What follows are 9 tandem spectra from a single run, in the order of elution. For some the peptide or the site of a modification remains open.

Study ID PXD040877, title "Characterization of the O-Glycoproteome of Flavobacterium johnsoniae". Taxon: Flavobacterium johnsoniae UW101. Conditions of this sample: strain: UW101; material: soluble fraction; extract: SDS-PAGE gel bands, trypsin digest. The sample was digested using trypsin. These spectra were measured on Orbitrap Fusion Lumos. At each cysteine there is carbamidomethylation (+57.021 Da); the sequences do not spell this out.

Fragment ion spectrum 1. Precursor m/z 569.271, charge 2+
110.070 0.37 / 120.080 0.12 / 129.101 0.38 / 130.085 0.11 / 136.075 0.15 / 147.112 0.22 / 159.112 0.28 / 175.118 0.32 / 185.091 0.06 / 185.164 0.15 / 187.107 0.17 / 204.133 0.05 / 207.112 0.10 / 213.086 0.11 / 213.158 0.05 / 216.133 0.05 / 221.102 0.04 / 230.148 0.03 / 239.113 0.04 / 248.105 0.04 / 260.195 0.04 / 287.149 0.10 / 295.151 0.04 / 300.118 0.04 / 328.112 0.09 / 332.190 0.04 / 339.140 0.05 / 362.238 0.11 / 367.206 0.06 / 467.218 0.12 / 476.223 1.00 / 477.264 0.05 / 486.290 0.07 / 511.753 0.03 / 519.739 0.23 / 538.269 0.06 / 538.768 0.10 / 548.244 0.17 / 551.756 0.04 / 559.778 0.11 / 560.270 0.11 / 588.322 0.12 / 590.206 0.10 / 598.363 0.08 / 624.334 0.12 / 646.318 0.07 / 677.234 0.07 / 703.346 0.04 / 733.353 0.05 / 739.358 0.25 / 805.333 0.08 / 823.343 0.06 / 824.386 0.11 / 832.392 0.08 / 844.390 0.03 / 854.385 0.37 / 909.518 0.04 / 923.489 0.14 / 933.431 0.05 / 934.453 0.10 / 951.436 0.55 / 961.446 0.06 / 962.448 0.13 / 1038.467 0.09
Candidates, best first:
1. VSPDDFDSKK (prob. 99%)
Mods: none; Share of listed intensity explained: 59%; Organism: Flavobacterium johnsoniae
Annotation: {"147.112": "y1", "362.238": "y3", "477.264": "y4", "624.334": "y5", "739.358": "y6", "854.385": "y7", "951.436": "y8", "476.223": "y8 2+", "1038.467": "y9", "519.739": "y9 2+", "187.107": "b2", "129.101": "y1-H2O", "130.085": "y1-NH3", "933.431": "y8-H2O", "467.218": "y8-H2O 2+", "159.112": "a2", "560.270": "prec-H2O 2+", "185.091": "int SP", "213.086": "int PD", "216.133": "int SK", "300.118": "int SPD", "328.112": "int PDD", "590.206": "int PDDFD", "677.234": "int PDDFDS", "120.080": "imm. F"}
Probably co-isolated: FREDLYHR/2 at m/z 568.28, with y1 175.118, b4 548.244, y4 588.322, y5 703.346, b6 824.386, y6 832.392, b7 961.446

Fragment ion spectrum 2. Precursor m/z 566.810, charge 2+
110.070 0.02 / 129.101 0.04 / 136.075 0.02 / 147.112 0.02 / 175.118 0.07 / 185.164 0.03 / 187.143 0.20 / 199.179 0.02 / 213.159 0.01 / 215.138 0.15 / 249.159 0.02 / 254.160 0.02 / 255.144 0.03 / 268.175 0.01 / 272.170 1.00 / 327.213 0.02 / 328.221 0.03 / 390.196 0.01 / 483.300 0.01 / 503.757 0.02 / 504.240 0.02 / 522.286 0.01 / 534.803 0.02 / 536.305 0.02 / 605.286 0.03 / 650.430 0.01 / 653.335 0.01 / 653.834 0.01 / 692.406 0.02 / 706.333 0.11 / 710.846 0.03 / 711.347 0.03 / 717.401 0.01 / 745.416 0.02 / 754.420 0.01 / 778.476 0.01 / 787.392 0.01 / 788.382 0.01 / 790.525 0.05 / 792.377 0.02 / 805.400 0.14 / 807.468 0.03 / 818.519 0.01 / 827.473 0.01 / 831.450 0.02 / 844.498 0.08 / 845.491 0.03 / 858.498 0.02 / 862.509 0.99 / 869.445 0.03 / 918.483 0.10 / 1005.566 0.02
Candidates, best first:
1. TLIVTTNNEK (prob. 99%)
Mods: none; Share of listed intensity explained: 23%; Organism: Flavobacterium johnsoniae
Annotation: {"147.112": "y1", "390.196": "y3", "504.240": "y4", "605.286": "y5", "706.333": "y6", "805.400": "y7", "918.483": "y8", "215.138": "b2", "328.221": "b3", "129.101": "y1-H2O", "787.392": "y7-H2O", "788.382": "y7-NH3", "187.143": "a2"}

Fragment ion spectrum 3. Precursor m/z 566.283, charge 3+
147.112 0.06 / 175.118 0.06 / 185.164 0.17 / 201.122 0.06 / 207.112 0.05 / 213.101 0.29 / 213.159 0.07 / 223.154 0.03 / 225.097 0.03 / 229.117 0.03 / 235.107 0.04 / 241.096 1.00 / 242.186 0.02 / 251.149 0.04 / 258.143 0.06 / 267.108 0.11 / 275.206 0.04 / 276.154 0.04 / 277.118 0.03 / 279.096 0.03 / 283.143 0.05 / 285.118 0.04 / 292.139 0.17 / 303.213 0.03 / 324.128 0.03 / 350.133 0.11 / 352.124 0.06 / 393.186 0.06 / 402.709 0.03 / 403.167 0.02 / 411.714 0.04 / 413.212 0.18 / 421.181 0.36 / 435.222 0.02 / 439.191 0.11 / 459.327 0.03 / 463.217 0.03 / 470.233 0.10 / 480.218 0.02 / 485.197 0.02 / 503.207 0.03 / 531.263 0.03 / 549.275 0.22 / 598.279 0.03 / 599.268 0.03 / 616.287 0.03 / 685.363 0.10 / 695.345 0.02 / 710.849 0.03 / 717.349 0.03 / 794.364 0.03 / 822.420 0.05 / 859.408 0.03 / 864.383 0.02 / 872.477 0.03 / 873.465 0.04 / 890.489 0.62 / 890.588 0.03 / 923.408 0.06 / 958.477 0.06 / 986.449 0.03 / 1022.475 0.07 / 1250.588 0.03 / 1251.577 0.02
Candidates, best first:
1. VLAYDIVENEEM(+15.99)KK (prob. 90%)
Mods: oxidation on M12; Share of listed intensity explained: 11%; Organism: Flavobacterium johnsoniae
Annotation: {"147.112": "y1", "275.206": "y2", "794.364": "y6", "923.408": "y7", "1022.475": "y8", "1250.588": "y10", "213.159": "b2", "859.408": "y7-CH4SO", "958.477": "y8-CH4SO", "185.164": "a2"}

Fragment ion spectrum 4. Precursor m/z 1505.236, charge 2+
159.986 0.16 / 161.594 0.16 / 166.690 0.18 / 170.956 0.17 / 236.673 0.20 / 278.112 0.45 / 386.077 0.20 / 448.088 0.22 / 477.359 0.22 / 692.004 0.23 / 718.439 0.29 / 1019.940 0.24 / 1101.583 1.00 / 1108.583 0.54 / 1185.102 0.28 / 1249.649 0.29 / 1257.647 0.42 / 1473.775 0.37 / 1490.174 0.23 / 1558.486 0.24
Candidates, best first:
1. YNMSPGQGTEATISVTGTLPNGDKVTDKK (prob. 60%)
Annotation: {"718.439": "y6", "1101.583": "y10", "1473.775": "y14", "1257.647": "y25 2+", "278.112": "b2"}

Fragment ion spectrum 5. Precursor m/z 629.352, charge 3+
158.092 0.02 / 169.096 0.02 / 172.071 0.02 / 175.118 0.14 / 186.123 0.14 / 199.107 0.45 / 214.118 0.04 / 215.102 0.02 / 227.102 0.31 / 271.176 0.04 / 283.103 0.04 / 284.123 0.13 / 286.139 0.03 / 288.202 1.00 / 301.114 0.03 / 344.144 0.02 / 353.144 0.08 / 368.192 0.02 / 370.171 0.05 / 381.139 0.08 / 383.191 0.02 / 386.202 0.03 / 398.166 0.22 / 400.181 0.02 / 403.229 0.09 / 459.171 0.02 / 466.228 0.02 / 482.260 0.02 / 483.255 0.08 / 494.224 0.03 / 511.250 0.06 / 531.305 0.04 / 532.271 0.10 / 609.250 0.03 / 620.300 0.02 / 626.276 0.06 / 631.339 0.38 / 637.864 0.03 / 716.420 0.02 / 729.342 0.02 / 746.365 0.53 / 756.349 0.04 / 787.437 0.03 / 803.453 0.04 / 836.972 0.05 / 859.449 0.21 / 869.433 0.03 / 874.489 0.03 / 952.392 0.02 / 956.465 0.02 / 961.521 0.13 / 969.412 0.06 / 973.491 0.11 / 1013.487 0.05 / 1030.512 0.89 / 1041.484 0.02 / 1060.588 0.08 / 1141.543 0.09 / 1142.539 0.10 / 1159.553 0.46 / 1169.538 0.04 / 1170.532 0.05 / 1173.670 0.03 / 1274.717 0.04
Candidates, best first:
1. NVVDAITLVSASGKPMKR (prob. 90%)
Mods: none; Share of listed intensity explained: 12%; Organism: Flavobacterium johnsoniae
Annotation: {"175.118": "y1", "531.305": "y4", "716.420": "y6", "803.453": "y7", "874.489": "y8", "961.521": "y9", "1060.588": "y10", "1173.670": "y11", "1274.717": "y12", "637.864": "y12 2+", "787.437": "y15 2+", "836.972": "y16 2+", "214.118": "b2", "158.092": "y1-NH3", "186.123": "a2"}

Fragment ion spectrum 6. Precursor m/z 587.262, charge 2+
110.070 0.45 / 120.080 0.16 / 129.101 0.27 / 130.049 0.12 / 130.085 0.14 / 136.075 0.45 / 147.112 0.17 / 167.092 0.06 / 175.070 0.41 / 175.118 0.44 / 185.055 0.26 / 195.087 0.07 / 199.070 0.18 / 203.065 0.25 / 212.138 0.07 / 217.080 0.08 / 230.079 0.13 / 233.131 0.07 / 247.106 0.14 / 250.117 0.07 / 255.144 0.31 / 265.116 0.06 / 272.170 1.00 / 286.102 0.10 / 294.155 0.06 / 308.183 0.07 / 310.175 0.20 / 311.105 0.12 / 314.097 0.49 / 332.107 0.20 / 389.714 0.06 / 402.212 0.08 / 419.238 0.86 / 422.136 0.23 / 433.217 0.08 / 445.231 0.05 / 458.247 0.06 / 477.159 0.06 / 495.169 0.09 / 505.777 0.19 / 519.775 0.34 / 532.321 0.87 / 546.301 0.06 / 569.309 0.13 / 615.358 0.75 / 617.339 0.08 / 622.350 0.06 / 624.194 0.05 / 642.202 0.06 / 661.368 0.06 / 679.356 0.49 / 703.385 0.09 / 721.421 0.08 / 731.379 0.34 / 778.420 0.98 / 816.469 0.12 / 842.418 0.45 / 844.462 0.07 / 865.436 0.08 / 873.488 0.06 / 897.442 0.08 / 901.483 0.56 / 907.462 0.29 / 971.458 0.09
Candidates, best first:
1. DSEYM(+15.99)IFPR (prob. 99%)
Mods: oxidation on M5; Share of listed intensity explained: 65%; Organism: Flavobacterium johnsoniae
Annotation: {"175.118": "y1", "272.170": "y2", "419.238": "y3", "532.321": "y4", "679.356": "y5", "842.418": "y6", "971.458": "y7", "203.065": "b2", "332.107": "b3", "495.169": "b4", "642.202": "b5", "255.144": "y2-NH3", "402.212": "y3-NH3", "615.358": "y5-CH4SO", "778.420": "y6-CH4SO", "907.462": "y7-CH4SO", "185.055": "b2-H2O", "314.097": "b3-H2O", "477.159": "b4-H2O", "624.194": "b5-H2O", "175.070": "a2", "199.070": "int SE-H2O", "217.080": "int SE", "311.105": "int YM(+15.99)", "120.080": "imm. F", "136.075": "imm. Y"}
Probably co-isolated: RFELANIGHVIAQYK/3 at m/z 586.99, with y1 147.112, y2 310.175, b3 433.217, b4 546.301, b5 617.339, y5 622.350, y6 721.421, b6 731.379, b7 844.462, b8 901.483

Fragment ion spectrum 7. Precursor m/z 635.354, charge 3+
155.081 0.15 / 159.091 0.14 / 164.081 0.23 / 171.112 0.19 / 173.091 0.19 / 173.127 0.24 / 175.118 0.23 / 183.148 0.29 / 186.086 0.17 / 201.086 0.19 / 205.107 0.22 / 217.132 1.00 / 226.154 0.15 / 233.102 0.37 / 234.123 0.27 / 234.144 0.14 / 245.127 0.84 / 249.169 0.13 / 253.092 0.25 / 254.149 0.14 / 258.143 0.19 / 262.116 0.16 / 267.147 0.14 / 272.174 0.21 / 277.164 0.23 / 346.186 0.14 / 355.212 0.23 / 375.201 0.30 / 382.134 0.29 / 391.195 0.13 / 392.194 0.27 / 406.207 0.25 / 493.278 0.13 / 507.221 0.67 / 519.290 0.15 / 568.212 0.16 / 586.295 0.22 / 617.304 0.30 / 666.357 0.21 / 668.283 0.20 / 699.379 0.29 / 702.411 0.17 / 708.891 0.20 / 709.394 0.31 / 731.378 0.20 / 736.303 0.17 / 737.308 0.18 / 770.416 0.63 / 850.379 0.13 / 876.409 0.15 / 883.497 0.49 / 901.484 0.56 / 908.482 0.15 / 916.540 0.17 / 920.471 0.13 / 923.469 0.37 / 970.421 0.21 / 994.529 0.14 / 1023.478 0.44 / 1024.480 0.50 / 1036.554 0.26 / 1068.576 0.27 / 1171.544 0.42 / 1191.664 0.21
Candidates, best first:
1. NFLIPQGFATLATPSAKK (prob. 90%)
Mods: none; Share of listed intensity explained: 14%; Organism: Flavobacterium johnsoniae
Annotation: {"702.411": "y7", "916.540": "y9", "1191.664": "y12", "708.891": "y14 2+", "262.116": "b2", "375.201": "b3", "770.416": "b7", "234.123": "a2", "709.394": "y14 2+ M+1"}

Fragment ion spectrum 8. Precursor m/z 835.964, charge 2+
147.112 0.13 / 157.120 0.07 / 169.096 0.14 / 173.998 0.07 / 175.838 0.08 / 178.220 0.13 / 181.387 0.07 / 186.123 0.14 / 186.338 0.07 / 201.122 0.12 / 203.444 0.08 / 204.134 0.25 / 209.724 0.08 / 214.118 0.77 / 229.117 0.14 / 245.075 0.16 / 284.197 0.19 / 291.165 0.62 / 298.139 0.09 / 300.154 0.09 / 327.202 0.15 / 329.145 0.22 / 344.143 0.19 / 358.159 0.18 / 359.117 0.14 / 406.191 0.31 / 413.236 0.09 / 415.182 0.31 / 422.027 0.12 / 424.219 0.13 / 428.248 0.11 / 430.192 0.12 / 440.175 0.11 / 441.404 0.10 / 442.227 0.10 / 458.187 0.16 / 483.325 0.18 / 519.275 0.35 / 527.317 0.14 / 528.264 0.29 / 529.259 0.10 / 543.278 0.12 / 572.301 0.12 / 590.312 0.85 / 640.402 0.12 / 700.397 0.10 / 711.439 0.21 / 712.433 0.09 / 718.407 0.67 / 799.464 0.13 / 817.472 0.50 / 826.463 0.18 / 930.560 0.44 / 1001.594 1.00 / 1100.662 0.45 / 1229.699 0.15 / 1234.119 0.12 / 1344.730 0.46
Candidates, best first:
1. GGVIDEVALVKALDSGK (prob. 99%)
Mods: none; Share of listed intensity explained: 73%; Organism: Flavobacterium johnsoniae
Annotation: {"147.112": "y1", "204.134": "y2", "291.165": "y3", "406.191": "y4", "519.275": "y5", "590.312": "y6", "718.407": "y7", "817.472": "y8", "930.560": "y9", "1001.594": "y10", "1100.662": "y11", "1229.699": "y12", "1344.730": "y13", "214.118": "b3", "327.202": "b4", "442.227": "b5", "572.301": "y6-H2O", "700.397": "y7-H2O", "799.464": "y8-H2O", "424.219": "b5-H2O", "186.123": "a3", "201.122": "int ID-CO", "229.117": "int ID", "245.075": "int DE", "284.197": "int VAL", "300.154": "int EVA", "344.143": "int DEV", "358.159": "int IDE", "413.236": "int EVAL", "415.182": "int DEVA", "428.248": "int KALD"}

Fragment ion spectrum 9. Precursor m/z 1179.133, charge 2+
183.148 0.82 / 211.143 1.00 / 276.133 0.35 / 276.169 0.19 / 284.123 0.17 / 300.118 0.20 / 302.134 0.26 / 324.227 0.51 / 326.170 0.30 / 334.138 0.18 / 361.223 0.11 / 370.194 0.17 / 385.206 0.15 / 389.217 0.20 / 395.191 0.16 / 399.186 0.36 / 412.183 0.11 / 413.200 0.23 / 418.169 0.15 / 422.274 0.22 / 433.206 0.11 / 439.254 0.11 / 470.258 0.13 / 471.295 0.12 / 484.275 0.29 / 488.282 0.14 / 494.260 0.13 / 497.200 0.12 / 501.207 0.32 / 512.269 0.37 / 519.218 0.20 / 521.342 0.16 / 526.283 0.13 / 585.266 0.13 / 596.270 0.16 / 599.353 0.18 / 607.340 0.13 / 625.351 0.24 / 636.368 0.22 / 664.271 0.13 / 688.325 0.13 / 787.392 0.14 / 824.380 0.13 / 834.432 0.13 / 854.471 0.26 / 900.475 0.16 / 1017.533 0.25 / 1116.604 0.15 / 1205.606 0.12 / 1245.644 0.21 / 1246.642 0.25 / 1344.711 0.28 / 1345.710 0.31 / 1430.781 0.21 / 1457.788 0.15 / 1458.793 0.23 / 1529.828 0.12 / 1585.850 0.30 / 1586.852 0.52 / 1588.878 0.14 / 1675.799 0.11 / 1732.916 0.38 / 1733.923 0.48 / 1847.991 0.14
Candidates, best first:
1. VSDPIIFGAIVEVYFADVFKK (prob. 99%)
Mods: none; Share of listed intensity explained: 62%; Organism: Flavobacterium johnsoniae
Annotation: {"422.274": "y3", "521.342": "y4", "636.368": "y5", "854.471": "y7", "1017.533": "y8", "1116.604": "y9", "1245.644": "y10", "1344.711": "y11", "1457.788": "y12", "1585.850": "y14", "1732.916": "y15", "302.134": "b3", "399.186": "b4", "512.269": "b5", "625.351": "b6", "900.475": "b9", "284.123": "b3-H2O", "494.260": "b5-H2O", "607.340": "b6-H2O", "484.275": "a5", "276.133": "int FGA", "300.118": "int SDP", "324.227": "int PII", "326.170": "int DPI", "334.138": "int FAD", "389.217": "int IFGA", "413.200": "int SDPI", "433.206": "int FADV", "439.254": "int DPII", "471.295": "int PIIF", "497.200": "int YFAD", "599.353": "int PIIFGA", "1246.642": "y10 M+1", "1345.710": "y11 M+1", "1458.793": "y12 M+1", "1586.852": "y14 M+1", "1733.923": "y15 M+1"}